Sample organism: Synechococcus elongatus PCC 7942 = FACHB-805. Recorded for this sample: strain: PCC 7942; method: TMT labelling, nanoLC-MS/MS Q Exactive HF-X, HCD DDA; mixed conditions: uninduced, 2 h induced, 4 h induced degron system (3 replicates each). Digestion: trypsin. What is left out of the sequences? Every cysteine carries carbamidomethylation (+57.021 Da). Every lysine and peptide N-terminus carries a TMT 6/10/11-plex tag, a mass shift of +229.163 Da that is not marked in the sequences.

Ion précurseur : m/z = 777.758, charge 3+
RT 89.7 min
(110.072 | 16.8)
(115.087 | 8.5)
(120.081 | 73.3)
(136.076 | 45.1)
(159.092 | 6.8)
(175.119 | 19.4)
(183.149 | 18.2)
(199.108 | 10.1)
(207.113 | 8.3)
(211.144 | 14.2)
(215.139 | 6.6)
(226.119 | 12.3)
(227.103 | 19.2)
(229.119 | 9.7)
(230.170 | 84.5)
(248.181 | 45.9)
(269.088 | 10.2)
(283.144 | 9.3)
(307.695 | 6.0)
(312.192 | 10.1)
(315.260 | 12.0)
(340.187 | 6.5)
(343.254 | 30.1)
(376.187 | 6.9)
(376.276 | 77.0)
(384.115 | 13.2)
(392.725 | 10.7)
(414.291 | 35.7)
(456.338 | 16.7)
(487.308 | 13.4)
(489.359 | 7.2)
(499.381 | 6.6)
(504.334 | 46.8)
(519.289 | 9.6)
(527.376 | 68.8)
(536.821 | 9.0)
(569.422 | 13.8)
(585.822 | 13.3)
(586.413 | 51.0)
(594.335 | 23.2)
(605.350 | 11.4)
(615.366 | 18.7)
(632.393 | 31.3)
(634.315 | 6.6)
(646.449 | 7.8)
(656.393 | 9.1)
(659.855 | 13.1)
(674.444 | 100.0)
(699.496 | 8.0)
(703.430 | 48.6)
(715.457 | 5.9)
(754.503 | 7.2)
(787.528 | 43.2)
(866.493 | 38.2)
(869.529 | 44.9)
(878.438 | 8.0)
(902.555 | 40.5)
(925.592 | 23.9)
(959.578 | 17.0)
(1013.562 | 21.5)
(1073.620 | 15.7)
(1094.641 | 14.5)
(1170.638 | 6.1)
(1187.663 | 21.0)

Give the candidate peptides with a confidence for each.
LAIFIDGNNMFYAQQK (confident)

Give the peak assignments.
immonium F = 120.081, immonium Y = 136.076, internal ID = 229.119, tag ion = 230.170, a1+ = 315.260, b1+ = 343.254, internal FID = 376.187, y1+ = 376.276, b2+ = 414.291, y2-NH3+ = 487.308, a3+ = 499.381, y2+ = 504.334, b3+ = 527.376, y3-NH3+ = 615.366, y3+ = 632.393, a4+ = 646.449, b4+ = 674.444, y4+ = 703.430, b5+ = 787.528, y5+ = 866.493, b6+ = 902.555, b7+ = 959.578, y6+ = 1013.562, b8+ = 1073.620, b9-NH3+ = 1170.638, b9+ = 1187.663

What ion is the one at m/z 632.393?
Peak m/z 632.393 -> y3+: the last 3 residues (QQK), charge 1+.

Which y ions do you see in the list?
y1, y2, y3, y4, y5 and y6.

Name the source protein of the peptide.
Low amplitude and bright protein LabA (labA, Q31LZ8), residues 8 to 23.

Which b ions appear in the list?
b1, b2, b3, b4, b5, b6, b7, b8 and b9.